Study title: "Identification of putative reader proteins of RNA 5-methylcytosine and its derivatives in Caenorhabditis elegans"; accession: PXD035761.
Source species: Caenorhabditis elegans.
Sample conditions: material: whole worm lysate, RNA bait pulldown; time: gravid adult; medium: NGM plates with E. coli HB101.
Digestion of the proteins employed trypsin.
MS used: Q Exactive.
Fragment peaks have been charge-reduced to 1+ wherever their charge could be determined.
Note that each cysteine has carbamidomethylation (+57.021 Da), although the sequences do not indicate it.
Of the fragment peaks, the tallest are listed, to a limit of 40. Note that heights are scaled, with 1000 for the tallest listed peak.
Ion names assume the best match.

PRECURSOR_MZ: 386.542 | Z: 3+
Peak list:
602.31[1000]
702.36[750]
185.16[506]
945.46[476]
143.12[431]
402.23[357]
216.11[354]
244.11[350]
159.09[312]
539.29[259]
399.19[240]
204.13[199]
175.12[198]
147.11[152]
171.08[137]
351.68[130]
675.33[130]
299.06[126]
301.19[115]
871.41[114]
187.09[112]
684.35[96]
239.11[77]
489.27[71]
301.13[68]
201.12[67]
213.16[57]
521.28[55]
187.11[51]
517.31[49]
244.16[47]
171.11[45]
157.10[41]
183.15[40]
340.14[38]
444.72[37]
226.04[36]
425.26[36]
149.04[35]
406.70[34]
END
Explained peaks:
147.11	y1
244.16	y2
301.19	y3
402.23	y4
539.29	y5
702.36	y6
351.68	y6^2+
444.72	y7^2+
945.46	y8
213.16	b2
521.28	y5-H2O
684.35	y6-H2O
871.41	y7-NH3
185.16	a2
157.10	internal-VG
216.11	internal-GW-CO
239.11	internal-HT
244.11	internal-GW
301.13	internal-YH
159.09	imm(W)
Candidate: IVGWYHTGPK
Est. probability: 0.99
Explained intensity: 59%; Bonds covered: 8 of 9; Protein match: 26S proteasome non-ATPase regulatory subunit 7 (rpn-8, O61792); Residues: 124-133; Observed mass: 1156.604 Da; Stretches of unproven order: I1-V2